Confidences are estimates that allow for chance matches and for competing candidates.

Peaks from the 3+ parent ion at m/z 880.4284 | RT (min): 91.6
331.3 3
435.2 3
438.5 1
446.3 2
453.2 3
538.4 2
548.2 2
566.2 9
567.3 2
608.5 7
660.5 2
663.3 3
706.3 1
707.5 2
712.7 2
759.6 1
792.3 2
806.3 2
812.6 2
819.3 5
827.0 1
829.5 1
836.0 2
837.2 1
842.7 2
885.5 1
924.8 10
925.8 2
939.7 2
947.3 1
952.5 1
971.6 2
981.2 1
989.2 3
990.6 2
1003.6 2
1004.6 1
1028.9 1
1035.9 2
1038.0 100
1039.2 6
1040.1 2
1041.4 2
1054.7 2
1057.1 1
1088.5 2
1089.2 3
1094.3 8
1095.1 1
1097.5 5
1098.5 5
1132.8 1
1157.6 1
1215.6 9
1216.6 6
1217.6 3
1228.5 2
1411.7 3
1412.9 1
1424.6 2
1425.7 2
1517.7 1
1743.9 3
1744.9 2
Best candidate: DSSYIPEPNPQPVPETEVTIDPKS (prob. 99%)
Elemental formula: C116H179N27O43
Calculated monoisotopic mass: 2638.2650 Da
Error: -0.6 ppm
Protein: Aconitase-ribosomal protein bL21m fusion protein (aco2, Q9P7D4)
Residues: 551-574
Order not shown by the fragments: D1-Y4, P8-N9, P10-Q11, P12-V13, P14-V18, T19-I20, P22-S24
Marked peaks:
331.3 3 y3
435.2 3 b4-H2O
438.5 1 none
446.3 2 y4
453.2 3 b4
538.4 2 none
548.2 2 none
566.2 9 b5
567.3 2 b5 isotope
608.5 7 y11++
660.5 2 none
663.3 3 none
706.3 1 none
707.5 2 none
712.7 2 none
759.6 1 none
792.3 2 none
806.3 2 none
812.6 2 none
819.3 5 y15++
827.0 1 none
829.5 1 none
836.0 2 none
837.2 1 none
842.7 2 none
885.5 1 none
924.8 10 y17++
925.8 2 none
939.7 2 none
947.3 1 none
952.5 1 none
971.6 2 none
981.2 1 none
989.2 3 y18++
990.6 2 b18++
1003.6 2 b9
1004.6 1 b9 isotope
1028.9 1 none
1035.9 2 none
1038.0 100 y19++
1039.2 6 none
1040.1 2 none
1041.4 2 none
1054.7 2 none
1057.1 1 none
1088.5 2 b20-H2O++
1089.2 3 none
1094.3 8 y20++
1095.1 1 none
1097.5 5 b20++
1098.5 5 none
1132.8 1 none
1157.6 1 none
1215.6 9 y11
1216.6 6 y11 isotope
1217.6 3 none
1228.5 2 none
1411.7 3 y13
1412.9 1 y13 isotope
1424.6 2 b13
1425.7 2 b13 isotope
1517.7 1 none
1743.9 3 none
1744.9 2 none

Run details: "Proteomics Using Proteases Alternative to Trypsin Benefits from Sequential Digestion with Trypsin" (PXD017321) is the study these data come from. Source organism: Schizosaccharomyces pombe OY26. Sample details: strain: oy26; material: whole cell lysate; extract: in-gel digest with AspN. The peptides come from proteins digested with Asp-N. For these measurements the instrument was LTQ Orbitrap Elite and fragmentation was done by CID. Fragment masses are of low resolution, good to about 0.5 m/z.